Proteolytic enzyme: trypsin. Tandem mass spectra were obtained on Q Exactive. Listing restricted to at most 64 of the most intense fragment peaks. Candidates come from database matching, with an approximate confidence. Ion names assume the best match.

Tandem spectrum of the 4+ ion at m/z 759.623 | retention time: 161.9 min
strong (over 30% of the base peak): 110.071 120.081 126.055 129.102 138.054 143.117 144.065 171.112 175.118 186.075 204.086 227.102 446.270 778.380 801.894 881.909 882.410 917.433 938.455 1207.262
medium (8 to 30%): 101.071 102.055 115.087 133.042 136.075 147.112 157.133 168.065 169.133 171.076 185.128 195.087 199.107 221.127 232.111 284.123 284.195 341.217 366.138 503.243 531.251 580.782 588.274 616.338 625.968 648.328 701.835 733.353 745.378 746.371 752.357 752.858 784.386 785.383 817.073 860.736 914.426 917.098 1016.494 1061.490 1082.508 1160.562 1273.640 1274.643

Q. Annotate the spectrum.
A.
- Imm-Q, 101.07
- Imm-E, 102.06
- Imm-H, 110.07
- Imm-F, 120.08
- Imm-C(cam), 133.04
- int(AV-CO), 143.12
- int(AV), 171.11
- y1+, 175.12
- int(PE-CO), 199.11
- int(PE), 227.10
- int(PEG), 284.12
- y4+, 446.27
- b10++, 531.25
- b11++, 580.78
- y15+++, 588.27
- y16+++, 625.97
- y6+, 648.33
- y12++, 701.84
- y13++, 752.36
- y13++ M+1, 752.86
- b7+, 778.38
- y7+, 785.38
- y14++, 801.89
- y15++, 881.91
- y15++ M+1, 882.41
- y8+, 914.43
- y16++, 938.46
- y18++, 1016.49
- b10+, 1061.49
- b11+, 1160.56
- b12+, 1273.64
- b12+ M+1, 1274.64

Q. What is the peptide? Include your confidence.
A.
* VVVHDNNPEGVIC(+57.02)VTFQNVEHSDTAVR (99%)

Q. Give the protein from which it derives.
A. 17S U2 SnRNP complex component HTATSF1 (bma-cus-2, A0A1U7F4E5), residues 369 to 395.